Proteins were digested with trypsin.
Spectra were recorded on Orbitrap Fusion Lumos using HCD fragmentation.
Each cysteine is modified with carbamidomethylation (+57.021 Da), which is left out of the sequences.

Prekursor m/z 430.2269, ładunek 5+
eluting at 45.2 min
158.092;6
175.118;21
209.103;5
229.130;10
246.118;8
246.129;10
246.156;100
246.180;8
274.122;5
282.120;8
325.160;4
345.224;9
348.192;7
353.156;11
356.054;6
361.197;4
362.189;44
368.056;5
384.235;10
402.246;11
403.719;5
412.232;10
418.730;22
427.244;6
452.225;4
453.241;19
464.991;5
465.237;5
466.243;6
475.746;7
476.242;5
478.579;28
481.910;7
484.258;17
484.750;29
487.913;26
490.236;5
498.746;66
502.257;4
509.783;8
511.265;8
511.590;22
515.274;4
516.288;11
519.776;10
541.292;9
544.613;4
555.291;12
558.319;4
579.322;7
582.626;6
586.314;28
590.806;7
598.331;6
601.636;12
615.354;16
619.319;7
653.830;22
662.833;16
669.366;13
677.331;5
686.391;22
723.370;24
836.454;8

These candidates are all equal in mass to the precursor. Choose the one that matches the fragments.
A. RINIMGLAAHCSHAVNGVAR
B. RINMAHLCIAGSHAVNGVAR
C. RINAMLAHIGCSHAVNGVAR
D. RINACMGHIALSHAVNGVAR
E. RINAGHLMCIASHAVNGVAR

B: RINMAHLCIAGSHAVNGVAR. For the b and y ions, the match counts are 16 for A, 27 for B, 17 for C, 16 for D and 16 for E.

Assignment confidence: secure
Ion assignments: y1 (175.118) | y2 (246.156) | y3 (345.224) | y4 (402.246) | y5 (516.288) | y6 (615.354) | y7 (686.391) | y8(2+) (412.232) | y10(2+) (484.258) | y11(2+) (519.776) | b3 (384.235) | b4 (515.274) | b5 (586.314) | b6 (723.370) | b6(2+) (362.189) | b7 (836.454) | b7(2+) (418.730) | b8(2+) (498.746) | b9(2+) (555.291) | b10(2+) (590.806) | b11(2+) (619.319) | b12(2+) (662.833) | b13(3+) (487.913) | b14(3+) (511.590) | b15(3+) (544.613) | b16(3+) (582.626) | b17(3+) (601.636) | y1-NH3 (158.092) | y2-NH3 (229.130) | y6-NH3 (598.331) | y7-NH3 (669.366) | y8-NH3(2+) (403.719) | y10-NH3(2+) (475.746) | y11-NH3(2+) (511.265) | b8-NH3(2+) (490.236) | b12-H2O(2+) (653.830) | a5 (558.319) | int(AH) (209.103) | int(LC-CO) (246.129) | int(LC) (274.122) | int(GSH) (282.120) | int(AGSH) (353.156)